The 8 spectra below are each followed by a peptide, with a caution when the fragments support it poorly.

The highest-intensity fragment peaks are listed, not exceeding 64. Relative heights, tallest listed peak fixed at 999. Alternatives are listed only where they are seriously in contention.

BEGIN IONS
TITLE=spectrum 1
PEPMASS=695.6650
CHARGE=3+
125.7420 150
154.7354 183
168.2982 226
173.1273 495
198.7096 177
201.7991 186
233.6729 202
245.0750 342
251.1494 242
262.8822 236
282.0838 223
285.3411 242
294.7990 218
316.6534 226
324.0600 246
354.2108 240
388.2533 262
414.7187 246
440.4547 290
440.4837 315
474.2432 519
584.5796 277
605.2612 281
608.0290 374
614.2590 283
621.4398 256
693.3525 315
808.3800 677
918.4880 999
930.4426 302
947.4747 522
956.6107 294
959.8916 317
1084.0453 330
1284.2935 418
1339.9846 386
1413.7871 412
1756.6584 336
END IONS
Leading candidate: HIAEEIDENSPTFSDGVPK, probability 60%
Annotated peaks: 947.4747 (y9) | 474.2432 (y9(2+)) | 251.1494 (b2) | 693.3525 (b6) | 808.3800 (b7)

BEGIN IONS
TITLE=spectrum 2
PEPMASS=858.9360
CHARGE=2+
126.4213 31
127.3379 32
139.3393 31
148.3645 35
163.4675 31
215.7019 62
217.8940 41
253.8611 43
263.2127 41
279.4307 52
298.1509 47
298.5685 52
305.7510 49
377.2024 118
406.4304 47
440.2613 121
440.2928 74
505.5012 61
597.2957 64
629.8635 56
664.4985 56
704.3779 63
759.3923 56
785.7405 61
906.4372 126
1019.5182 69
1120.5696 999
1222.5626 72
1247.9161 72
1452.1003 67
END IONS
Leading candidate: AAGPSNVTLSDEVVTEK, probability 90%
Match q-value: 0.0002
Residues the ladder does not order: A1-G3, P4-V7, S10-D11, E12-V14, T15-K17
Annotated peaks: 377.2024 (y3) | 704.3779 (y6) | 906.4372 (y8) | 1019.5182 (y9) | 1120.5696 (y10) | 759.3923 (y14(2+)) | 597.2957 (b7)

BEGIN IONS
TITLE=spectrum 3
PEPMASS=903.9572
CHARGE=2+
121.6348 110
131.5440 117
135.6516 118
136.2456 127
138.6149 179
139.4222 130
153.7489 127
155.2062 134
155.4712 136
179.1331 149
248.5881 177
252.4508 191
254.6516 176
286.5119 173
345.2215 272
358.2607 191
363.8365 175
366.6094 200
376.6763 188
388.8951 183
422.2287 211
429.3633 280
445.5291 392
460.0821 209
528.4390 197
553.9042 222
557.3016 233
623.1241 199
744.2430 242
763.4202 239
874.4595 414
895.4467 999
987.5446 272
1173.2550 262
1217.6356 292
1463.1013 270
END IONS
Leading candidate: QSSSSIETLTAEIDGLR, probability 90%
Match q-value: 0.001
Residues the ladder does not order: Q1-I6, E7-T8, T10-D14, G15-R17
Annotated peaks: 345.2215 (y3) | 874.4595 (y8) | 987.5446 (y9) | 1217.6356 (y11) | 895.4467 (precursor-NH3(2+))

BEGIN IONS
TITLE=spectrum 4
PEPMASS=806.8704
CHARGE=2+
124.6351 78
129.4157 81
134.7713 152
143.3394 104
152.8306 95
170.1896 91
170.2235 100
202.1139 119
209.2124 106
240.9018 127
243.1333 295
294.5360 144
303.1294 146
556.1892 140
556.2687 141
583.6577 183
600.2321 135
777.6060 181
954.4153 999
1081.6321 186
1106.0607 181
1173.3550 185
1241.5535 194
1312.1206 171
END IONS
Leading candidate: LEESSLYGNQTDEK, probability 60%
Annotated peaks: 954.4153 (y8) | 1241.5535 (y11) | 243.1333 (b2)

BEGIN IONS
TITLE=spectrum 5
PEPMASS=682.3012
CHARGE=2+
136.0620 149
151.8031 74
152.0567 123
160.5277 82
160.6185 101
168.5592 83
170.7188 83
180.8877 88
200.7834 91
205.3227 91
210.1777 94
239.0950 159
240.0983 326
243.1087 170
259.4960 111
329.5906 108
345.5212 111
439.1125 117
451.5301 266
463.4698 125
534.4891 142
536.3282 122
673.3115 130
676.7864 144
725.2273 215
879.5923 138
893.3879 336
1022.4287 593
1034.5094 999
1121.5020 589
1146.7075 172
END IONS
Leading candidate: NQVEEETETER, probability 90%
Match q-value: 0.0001
Residues the ladder does not order: N1-Q2, E5-R11
Annotated peaks: 893.3879 (y7) | 1022.4287 (y8) | 1121.5020 (y9) | 243.1087 (b2)

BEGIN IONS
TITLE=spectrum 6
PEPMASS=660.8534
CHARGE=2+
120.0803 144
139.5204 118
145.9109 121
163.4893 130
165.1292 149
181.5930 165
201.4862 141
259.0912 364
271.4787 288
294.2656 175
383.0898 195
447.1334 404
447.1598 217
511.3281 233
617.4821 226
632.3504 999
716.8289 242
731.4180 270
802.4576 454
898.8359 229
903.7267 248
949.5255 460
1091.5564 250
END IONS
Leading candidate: EEIFAVIMVGGR, probability 90%
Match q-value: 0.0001
Residues the ladder does not order: I7-R12
Annotated peaks: 632.3504 (y6) | 731.4180 (y7) | 802.4576 (y8) | 949.5255 (y9) | 259.0912 (b2) | 120.0803 (F immonium)

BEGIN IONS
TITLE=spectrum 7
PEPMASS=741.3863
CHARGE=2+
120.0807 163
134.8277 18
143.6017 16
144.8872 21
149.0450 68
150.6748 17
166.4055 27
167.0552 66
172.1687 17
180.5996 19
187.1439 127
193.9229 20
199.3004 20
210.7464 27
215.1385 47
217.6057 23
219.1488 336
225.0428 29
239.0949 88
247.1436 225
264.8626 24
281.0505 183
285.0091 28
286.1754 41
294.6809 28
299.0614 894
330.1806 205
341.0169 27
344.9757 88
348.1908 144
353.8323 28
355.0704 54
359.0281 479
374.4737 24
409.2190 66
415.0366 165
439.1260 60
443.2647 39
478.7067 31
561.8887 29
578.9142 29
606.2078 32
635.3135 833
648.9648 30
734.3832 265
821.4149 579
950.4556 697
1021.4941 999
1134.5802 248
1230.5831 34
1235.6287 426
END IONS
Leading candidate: FVTLAESVPEFSR, probability 99%
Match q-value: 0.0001
Residues the ladder does not order: F1-V2, P9-E10, F11-R13
Annotated peaks: 409.2190 (y3) | 635.3135 (y5) | 734.3832 (y6) | 821.4149 (y7) | 950.4556 (y8) | 1021.4941 (y9) | 1134.5802 (y10) | 1235.6287 (y11) | 247.1436 (b2) | 348.1908 (b3) | 330.1806 (b3-H2O) | 443.2647 (b4-H2O) | 219.1488 (a2) | 187.1439 (internal TL-CO) | 215.1385 (internal TL) | 286.1754 (internal TLA) | 120.0807 (F immonium)

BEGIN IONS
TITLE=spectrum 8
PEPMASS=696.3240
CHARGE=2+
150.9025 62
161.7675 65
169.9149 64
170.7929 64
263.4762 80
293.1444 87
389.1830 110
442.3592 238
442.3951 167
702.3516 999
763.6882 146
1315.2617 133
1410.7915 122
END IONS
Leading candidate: M[Oxidation]LQWDPPEFGR, probability 60%
Annotated peaks: 702.3516 (y6) | 389.1830 (b3)

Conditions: The origin of the sample is Arabidopsis thaliana. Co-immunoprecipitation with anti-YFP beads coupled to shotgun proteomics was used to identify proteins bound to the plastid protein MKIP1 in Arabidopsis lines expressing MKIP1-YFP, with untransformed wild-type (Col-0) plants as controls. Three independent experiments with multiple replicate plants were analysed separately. Soluble leaf proteins immunoprecipitated with anti-YFP µMACS beads; TCA precipitation, microwave trypsin digestion, optional Phoenix cleanup; nanoAcquity C18 90-min gradient, Q Exactive DDA top12 HCD; MaxQuant. Protein cleavage by trypsin. The data come from Q Exactive. Processing: isotope clusters collapsed and converted to charge 1; other peaks left as measured.